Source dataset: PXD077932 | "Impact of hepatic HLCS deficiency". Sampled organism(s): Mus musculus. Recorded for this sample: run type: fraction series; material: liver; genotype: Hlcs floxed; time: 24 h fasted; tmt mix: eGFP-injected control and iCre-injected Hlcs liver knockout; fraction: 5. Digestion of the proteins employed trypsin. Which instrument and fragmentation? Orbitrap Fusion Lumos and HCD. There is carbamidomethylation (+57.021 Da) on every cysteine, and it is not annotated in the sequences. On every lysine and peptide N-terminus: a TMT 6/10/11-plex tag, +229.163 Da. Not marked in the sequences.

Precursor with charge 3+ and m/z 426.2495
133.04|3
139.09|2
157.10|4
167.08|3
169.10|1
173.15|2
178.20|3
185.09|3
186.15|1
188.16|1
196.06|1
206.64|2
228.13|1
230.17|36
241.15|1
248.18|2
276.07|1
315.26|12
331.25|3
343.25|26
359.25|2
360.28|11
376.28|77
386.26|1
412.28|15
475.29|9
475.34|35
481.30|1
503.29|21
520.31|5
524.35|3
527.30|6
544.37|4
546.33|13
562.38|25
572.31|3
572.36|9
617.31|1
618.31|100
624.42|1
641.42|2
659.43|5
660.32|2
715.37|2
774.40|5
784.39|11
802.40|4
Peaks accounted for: [(133.04, "imm C(cam)"), (157.10, "internal PS-CO"), (167.08, "internal PS-H2O"), (185.09, "internal PS"), (230.17, "tag ion"), (276.07, "internal CD"), (315.26, "a1"), (343.25, "b1"), (359.25, "y1-NH3"), (376.28, "y1"), (475.29, "a2"), (475.34, "y2"), (503.29, "b2"), (544.37, "y3-H2O"), (562.38, "y3"), (618.31, "b3"), (641.42, "y4-H2O"), (659.43, "y4"), (715.37, "b4"), (774.40, "a5"), (784.39, "b5-H2O"), (802.40, "b5")]
Candidates:
* LCDPSVK	98%
Mods: only the fixed ones | Formula: C50[13C]8H99N11[15N]2O16S | Matched intensity: 81% | Measured neutral mass: 1275.727 Da | Residues the ladder does not order: none